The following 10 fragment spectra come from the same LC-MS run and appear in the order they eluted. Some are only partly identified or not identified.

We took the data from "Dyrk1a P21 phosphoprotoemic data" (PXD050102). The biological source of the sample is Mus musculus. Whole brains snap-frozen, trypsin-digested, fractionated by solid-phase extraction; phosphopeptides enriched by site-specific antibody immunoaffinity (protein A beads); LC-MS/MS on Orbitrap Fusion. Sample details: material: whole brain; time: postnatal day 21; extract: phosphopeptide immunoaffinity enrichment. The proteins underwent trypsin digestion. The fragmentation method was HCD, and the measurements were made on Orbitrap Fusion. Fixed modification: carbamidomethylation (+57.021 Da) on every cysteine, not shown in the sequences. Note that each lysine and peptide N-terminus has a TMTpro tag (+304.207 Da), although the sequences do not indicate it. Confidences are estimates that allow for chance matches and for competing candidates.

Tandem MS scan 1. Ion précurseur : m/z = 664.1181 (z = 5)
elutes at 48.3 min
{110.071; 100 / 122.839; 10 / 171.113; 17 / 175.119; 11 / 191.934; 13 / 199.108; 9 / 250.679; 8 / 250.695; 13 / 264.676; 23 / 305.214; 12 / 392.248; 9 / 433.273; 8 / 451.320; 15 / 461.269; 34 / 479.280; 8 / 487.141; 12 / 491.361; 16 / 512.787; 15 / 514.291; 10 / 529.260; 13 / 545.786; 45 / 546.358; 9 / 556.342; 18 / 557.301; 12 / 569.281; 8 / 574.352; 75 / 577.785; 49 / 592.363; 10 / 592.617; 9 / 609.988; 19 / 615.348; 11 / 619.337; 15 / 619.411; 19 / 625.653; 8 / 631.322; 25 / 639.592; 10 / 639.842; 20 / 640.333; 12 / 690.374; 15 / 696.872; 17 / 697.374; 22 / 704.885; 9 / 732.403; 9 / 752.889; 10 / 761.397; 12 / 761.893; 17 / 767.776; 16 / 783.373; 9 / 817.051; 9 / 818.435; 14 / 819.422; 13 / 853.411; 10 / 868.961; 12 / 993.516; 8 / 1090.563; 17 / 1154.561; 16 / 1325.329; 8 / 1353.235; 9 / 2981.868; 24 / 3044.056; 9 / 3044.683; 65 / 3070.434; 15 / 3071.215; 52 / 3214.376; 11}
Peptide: SSLPT(ph)TVNGYHASGTPAHPPETAHM(ox)SLR
Reliability: very low
Next best: SSLPTTVNGY(ph)HASGTPAHPPETAHM(ox)SLR [very low]; SSLPTT(ph)VNGYHASGTPAHPPETAHM(ox)SLR [very low]
Matched peaks under the best match: 110.071 [Imm-H], 175.119 [y1], 305.214 [cleaved tag], 392.248 [b1], 461.269 [b2-H2O], 479.280 [b2], 529.260 [y9++], 545.786 [y10-CH4SO++], 574.352 [b3-H2O], 577.785 [y10++], 592.363 [b3], 592.617 [y17+++], 993.516 [y9-CH4SO], 1090.563 [y10-CH4SO], 1154.561 [y10]

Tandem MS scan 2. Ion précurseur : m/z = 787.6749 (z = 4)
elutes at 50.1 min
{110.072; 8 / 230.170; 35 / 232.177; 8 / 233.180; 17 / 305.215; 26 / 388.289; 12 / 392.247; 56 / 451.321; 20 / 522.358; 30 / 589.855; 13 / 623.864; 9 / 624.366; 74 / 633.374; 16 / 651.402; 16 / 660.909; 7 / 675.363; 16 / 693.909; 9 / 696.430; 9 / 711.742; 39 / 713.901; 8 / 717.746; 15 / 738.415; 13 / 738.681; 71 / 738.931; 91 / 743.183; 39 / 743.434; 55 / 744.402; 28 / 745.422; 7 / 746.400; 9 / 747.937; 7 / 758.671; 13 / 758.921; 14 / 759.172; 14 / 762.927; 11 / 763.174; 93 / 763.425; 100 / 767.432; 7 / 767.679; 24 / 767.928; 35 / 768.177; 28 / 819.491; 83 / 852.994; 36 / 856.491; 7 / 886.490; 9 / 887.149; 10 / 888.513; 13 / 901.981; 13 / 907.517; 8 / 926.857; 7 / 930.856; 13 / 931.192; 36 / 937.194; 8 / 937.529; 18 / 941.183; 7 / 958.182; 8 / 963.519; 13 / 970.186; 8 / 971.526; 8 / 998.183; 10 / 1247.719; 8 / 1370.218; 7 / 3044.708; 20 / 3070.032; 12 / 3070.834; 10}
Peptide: SPGEAKS(ph)PSEAKS(ph)PAEAK
Reliability: high
Matched peaks: 305.215 [cleaved tag], 392.247 [b1], 451.321 [y1], 522.358 [y2], 589.855 [b6++], 624.366 [b7-H3PO4++], 651.402 [y3], 660.909 [y7-H3PO4++], 675.363 [b4], 696.430 [y8-H3PO4++], 745.422 [y8++], 746.400 [b5], 763.174 [p-H3PO4++++], 763.425 [p-H3PO4++++ isotope], 819.491 [y5], 852.994 [y11-H3PO4++], 888.513 [y6-H3PO4], 901.981 [y11++], 1247.719 [b7-H3PO4]

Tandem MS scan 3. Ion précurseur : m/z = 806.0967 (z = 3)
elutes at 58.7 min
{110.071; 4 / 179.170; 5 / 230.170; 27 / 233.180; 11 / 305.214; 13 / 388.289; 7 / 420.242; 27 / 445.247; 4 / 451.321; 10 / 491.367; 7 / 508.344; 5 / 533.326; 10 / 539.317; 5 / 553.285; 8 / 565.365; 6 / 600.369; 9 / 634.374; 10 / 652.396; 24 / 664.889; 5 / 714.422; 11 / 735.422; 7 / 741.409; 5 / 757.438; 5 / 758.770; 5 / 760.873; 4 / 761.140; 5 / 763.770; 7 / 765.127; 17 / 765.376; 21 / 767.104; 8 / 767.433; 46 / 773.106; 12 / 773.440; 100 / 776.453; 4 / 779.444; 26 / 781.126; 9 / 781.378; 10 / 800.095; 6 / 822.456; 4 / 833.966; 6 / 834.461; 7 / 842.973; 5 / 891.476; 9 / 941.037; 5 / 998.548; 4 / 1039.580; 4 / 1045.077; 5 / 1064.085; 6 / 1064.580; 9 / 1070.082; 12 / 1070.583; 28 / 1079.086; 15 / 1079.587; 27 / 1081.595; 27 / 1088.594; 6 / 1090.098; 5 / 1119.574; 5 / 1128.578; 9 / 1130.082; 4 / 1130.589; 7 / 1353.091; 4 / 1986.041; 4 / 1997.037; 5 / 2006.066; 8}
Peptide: DLTTSS(ph)VEKDSGGK
Reliability: fairly high
Next best: DLTTS(ph)SVEKDSGGK [very low]
Matched peaks under the best match: 305.214 [cleaved tag], 420.242 [b1], 451.321 [y1], 508.344 [y2], 533.326 [b2], 565.365 [y3], 600.369 [y6++], 634.374 [b3], 652.396 [y4], 664.889 [y7++], 714.422 [y8++], 735.422 [b4], 773.440 [p-H3PO4+++], 776.453 [b9-H3PO4++], 800.095 [p-H2O+++], 822.456 [b5], 833.966 [b10-H3PO4++], 834.461 [b10-H3PO4++ isotope], 842.973 [y11-H3PO4++], 891.476 [b6-H3PO4], 1997.037 [y13]

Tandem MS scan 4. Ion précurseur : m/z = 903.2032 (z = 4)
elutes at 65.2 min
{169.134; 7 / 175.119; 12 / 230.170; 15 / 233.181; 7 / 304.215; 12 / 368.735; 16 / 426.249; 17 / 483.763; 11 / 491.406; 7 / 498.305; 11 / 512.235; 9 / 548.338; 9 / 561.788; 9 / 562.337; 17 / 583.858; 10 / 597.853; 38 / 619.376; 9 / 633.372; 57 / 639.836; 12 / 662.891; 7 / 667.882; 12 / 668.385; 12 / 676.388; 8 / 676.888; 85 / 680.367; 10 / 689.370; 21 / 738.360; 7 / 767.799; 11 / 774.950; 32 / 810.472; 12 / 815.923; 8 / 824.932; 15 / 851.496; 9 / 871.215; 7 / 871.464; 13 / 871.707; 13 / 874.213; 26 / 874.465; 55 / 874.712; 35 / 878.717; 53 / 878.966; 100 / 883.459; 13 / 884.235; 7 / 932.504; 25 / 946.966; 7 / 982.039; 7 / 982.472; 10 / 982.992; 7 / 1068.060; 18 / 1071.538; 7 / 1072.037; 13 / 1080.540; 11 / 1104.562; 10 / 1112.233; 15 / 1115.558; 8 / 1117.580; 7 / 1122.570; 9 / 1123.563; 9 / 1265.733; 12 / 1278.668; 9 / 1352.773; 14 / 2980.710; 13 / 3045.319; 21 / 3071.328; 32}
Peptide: KEEQAASPVAEDVGDVGVSS(ph)DDEKR
Reliability: low
Next best: KEEQAASPVAEDVGDVGVS(ph)SDDEKR [low]
Matched peaks under the best match: 175.119 [y1], 304.215 [y2++], 368.735 [y3++], 426.249 [y4++], 483.763 [y5++], 498.305 [b3++], 512.235 [PVAED internal], 561.788 [y7-H3PO4++], 562.337 [b4++], 597.853 [b5++], 633.372 [b6++], 639.836 [y9-H3PO4++], 667.882 [b7-H2O++], 668.385 [b7-H2O++ isotope], 676.888 [b7++], 689.370 [y10-H3PO4++], 738.360 [y10++], 774.950 [b9++], 810.472 [b10++], 824.932 [y13-H3PO4++], 851.496 [y4], 878.717 [p-H3PO4++++], 878.966 [p-H3PO4++++ isotope], 932.504 [b12++], 946.966 [y15-H3PO4++], 982.039 [b13++], 982.472 [y16-H3PO4++], 1068.060 [b15++], 1080.540 [y18-H3PO4++], 1122.570 [y7-H3PO4], 1265.733 [b6], 1278.668 [y9-H3PO4], 1352.773 [b7]

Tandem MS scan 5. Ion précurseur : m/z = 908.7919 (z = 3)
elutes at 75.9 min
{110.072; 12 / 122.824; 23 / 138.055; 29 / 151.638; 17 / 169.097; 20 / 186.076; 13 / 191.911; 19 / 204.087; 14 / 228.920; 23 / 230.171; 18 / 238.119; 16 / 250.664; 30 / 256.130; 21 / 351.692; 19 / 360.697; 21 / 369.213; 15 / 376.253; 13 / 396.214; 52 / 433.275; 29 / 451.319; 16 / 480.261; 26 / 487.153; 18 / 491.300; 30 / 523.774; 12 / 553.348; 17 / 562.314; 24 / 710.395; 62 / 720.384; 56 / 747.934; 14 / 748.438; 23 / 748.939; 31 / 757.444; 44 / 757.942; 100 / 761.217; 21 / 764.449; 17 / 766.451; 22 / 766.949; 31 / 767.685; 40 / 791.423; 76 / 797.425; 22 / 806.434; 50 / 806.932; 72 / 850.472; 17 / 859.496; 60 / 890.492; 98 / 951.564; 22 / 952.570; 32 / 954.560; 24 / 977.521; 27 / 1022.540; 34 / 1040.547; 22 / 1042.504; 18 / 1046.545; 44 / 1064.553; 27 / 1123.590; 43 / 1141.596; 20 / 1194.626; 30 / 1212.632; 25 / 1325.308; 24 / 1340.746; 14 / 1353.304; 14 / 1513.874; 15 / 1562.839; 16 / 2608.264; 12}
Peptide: ADTQAVSSPAS(ph)LATGSVSPSTHLR
Reliability: low
Next best: ADTQAVSS(ph)PASLATGSVSPSTHLR [very low]
Matched peaks under the best match: 110.072 [Imm-H], 238.119 [SPA-H2O internal], 256.130 [SPA internal], 376.253 [b1], 710.395 [y6], 720.384 [b4], 791.423 [b5], 797.425 [y7], 890.492 [b6], 977.521 [b7], 1022.540 [y10-H2O], 1040.547 [y10], 1046.545 [b8-H2O], 1064.553 [b8], 1123.590 [y11-H2O], 1141.596 [y11], 1194.626 [y12-H2O], 1212.632 [y12], 1562.839 [y16-H3PO4]

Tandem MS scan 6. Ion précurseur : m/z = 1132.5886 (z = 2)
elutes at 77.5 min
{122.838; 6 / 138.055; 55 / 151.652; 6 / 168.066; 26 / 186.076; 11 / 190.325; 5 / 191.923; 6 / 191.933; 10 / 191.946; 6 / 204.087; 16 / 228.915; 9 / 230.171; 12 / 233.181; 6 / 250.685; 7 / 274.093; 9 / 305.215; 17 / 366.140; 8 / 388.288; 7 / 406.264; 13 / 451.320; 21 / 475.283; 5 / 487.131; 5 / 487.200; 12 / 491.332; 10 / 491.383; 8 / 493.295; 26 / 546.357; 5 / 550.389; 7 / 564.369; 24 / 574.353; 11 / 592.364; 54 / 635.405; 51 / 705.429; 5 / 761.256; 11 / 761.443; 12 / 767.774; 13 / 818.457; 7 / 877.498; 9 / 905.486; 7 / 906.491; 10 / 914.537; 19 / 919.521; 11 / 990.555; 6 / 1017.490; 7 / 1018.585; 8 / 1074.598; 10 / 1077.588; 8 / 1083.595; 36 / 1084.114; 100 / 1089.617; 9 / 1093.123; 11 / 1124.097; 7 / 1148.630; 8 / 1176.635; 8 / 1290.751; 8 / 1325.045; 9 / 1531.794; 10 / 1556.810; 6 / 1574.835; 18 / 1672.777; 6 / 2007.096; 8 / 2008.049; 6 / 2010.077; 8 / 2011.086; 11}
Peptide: TSVPESIASAGTGS(ph)PSK
Reliability: high
Matched peaks: 305.215 [cleaved tag], 406.264 [b1], 451.320 [y1], 475.283 [b2-H2O], 493.295 [b2], 564.369 [a3], 574.353 [b3-H2O], 592.364 [b3], 635.405 [y3], 761.443 [y5-H3PO4], 818.457 [b5], 877.498 [a6], 905.486 [b6], 919.521 [y7-H3PO4], 990.555 [y8-H3PO4], 1017.490 [y7], 1018.585 [b7], 1077.588 [y9-H3PO4], 1083.595 [p-H3PO4++], 1089.617 [b8], 1148.630 [y10-H3PO4], 1176.635 [b9], 1531.794 [b14-H3PO4], 1574.835 [y14-H3PO4]

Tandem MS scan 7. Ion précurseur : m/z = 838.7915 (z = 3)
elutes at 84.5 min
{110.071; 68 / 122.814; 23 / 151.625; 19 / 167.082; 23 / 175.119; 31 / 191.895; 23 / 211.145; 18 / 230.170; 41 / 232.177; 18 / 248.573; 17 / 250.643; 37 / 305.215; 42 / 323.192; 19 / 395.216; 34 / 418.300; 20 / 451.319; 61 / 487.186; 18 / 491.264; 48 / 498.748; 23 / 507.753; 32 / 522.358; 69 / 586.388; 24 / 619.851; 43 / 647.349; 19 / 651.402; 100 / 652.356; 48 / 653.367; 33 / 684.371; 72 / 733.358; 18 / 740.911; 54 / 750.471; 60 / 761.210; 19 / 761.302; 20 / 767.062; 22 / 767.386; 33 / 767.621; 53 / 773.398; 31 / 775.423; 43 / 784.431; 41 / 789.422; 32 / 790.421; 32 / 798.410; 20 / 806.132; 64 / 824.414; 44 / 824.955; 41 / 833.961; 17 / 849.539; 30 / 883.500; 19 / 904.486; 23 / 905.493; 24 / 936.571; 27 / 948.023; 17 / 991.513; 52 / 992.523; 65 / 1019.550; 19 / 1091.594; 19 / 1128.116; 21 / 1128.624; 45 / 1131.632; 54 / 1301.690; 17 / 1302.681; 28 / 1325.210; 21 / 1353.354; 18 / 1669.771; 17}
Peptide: S(ph)KDTTDELSVVEAK
Reliability: low
Next best: SKDTT(ph)DELSVVEAK [very low]; SKDT(ph)TDELSVVEAK [very low]
Matched peaks under the best match: 305.215 [cleaved tag], 451.319 [y1], 522.358 [y2], 619.851 [b6-H3PO4++], 651.402 [y3], 684.371 [b7-H3PO4++], 733.358 [b7++], 740.911 [b8-H3PO4++], 750.471 [y4], 784.431 [b9-H3PO4++], 806.132 [p-H3PO4+++], 824.414 [b9-H2O++], 833.961 [b10-H3PO4++], 849.539 [y5], 883.500 [b11-H3PO4++], 936.571 [y6], 948.023 [b12-H3PO4++], 1019.550 [b3]

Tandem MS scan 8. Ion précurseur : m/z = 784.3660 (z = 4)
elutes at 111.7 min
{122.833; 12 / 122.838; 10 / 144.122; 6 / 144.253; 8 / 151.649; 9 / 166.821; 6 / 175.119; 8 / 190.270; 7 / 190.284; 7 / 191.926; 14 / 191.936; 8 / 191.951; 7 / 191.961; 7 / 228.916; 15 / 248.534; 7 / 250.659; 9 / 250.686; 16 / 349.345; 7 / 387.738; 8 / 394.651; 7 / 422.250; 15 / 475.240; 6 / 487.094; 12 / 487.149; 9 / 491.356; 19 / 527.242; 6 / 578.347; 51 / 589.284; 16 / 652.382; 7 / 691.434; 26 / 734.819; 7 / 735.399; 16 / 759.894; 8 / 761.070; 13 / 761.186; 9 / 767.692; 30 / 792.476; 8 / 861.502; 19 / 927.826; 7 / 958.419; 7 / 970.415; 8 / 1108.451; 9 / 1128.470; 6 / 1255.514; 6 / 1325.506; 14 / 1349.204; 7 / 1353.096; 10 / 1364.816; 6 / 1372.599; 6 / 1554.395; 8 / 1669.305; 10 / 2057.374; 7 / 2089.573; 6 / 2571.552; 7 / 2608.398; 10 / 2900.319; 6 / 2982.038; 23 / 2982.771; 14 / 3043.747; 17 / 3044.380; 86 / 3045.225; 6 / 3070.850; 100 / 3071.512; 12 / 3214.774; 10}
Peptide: SSVITSLEGLGSDNVFS(ph)SHEDNHYR
Reliability: low
Next best: SSVITSLEGLGSDNVFSS(ph)HEDNHYR [very low]; SSVITSLEGLGS(ph)DNVFSSHEDNHYR [very low]
Matched peaks under the best match: 175.119 [y1], 475.240 [y3], 578.347 [b3], 589.284 [y4], 691.434 [b4], 792.476 [b5], 861.502 [b6-H2O], 958.419 [y17-H3PO4++], 970.415 [y7], 1128.470 [y19++], 1372.599 [y11-H3PO4]

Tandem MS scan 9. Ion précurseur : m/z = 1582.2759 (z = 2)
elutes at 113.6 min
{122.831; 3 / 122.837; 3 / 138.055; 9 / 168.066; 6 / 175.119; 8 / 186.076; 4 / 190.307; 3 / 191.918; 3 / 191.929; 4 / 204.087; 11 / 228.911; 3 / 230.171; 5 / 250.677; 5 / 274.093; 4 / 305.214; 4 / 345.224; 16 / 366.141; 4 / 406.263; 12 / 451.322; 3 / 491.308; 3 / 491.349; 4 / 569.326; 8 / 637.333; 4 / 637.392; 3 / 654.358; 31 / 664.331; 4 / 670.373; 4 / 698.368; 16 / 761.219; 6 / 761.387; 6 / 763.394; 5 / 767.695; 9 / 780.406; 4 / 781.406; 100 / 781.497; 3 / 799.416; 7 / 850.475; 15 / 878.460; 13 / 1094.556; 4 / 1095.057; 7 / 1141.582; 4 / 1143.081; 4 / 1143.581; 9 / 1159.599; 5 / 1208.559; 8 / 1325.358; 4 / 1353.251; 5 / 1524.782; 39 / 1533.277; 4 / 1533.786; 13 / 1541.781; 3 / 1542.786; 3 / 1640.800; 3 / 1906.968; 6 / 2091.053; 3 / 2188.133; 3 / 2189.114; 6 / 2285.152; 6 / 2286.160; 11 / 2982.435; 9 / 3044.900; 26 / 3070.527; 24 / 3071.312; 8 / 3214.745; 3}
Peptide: TYET(ph)PPPSPGLDPTFSNQPVPPDAVR
Reliability: fairly high
Matched peaks: 175.119 [y1], 305.214 [cleaved tag], 345.224 [y3], 406.263 [b1], 569.326 [b2], 637.333 [y6-NH3], 654.358 [y6], 670.373 [a3], 698.368 [b3], 781.406 [b4-H3PO4], 850.475 [y8], 878.460 [b5-H3PO4], 1094.556 [y21++], 1095.057 [y21++ isotope], 1143.081 [y22++], 1143.581 [y22++ isotope], 1159.599 [b8-H3PO4], 1524.782 [y14], 1533.277 [p-H3PO4++], 1533.786 [p-H3PO4++ isotope], 1541.781 [b12-H3PO4], 1542.786 [b12-H3PO4 isotope], 1906.968 [y18], 2091.053 [y20], 2285.152 [y22], 2286.160 [y22 isotope]

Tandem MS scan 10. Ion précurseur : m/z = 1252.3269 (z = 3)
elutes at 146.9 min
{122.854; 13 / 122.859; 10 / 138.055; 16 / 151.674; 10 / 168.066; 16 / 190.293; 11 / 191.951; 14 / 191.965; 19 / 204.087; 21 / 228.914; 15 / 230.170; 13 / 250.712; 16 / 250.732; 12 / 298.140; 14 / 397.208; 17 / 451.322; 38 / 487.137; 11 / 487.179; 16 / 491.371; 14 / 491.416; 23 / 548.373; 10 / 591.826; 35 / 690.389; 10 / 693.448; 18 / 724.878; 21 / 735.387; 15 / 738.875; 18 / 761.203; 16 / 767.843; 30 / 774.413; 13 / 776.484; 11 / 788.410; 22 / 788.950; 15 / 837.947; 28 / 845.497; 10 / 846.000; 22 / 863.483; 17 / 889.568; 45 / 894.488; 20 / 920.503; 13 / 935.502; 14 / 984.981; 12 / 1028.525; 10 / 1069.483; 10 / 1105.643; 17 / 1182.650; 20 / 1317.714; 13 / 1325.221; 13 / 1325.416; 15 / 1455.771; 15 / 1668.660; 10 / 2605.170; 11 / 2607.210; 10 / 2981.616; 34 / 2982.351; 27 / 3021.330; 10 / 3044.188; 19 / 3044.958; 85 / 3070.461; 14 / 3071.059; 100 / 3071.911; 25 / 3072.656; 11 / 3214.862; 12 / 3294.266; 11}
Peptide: ASALSEHIS(ph)PVVVIPAEVSS(ph)PDSEPVLEK
Reliability: medium
Next best: ASALSEHIS(ph)PVVVIPAEVS(ph)SPDSEPVLEK [very low]
Matched peaks under the best match: 298.140 [PAE internal], 397.208 [PAEV internal], 451.322 [y1], 591.826 [b9-H3PO4++], 693.448 [y3], 738.875 [b11++], 788.410 [b12++], 788.950 [b13-H3PO4++], 837.947 [b13++], 845.497 [b14-H3PO4++], 863.483 [b6], 889.568 [y5], 894.488 [b14++], 935.502 [y15-H3PO4++], 1105.643 [y7], 1182.650 [b9-H3PO4], 1317.714 [y9]